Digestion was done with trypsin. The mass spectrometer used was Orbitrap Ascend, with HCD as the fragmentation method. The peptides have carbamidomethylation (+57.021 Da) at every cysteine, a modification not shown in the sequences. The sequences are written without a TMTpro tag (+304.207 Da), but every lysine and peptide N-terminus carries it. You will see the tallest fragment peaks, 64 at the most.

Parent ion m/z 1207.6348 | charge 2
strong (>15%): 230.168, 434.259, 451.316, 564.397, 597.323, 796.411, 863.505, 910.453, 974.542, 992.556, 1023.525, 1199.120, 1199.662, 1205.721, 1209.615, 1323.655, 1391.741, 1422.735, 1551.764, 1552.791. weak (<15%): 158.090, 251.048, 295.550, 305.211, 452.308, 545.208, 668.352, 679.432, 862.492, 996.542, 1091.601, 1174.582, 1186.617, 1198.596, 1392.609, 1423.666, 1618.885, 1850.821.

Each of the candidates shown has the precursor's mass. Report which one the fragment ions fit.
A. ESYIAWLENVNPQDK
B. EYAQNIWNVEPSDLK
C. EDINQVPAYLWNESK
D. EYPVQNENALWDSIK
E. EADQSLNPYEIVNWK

Best fit: B

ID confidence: 0.99
Marked peaks:
863.505: y5
1023.525: b6
1551.764: b10
1199.120: precursor-NH3 2+
451.316: y1
1422.735: b9
1391.741: y9
992.556: y6
910.453: b5
564.397: y2
1209.615: b7
434.259: b1
1323.655: b8
974.542: y6-H2O
597.323: b2
796.411: b4
668.352: b3
1091.601: y7
1618.885: y11
305.211: intact tag
679.432: y3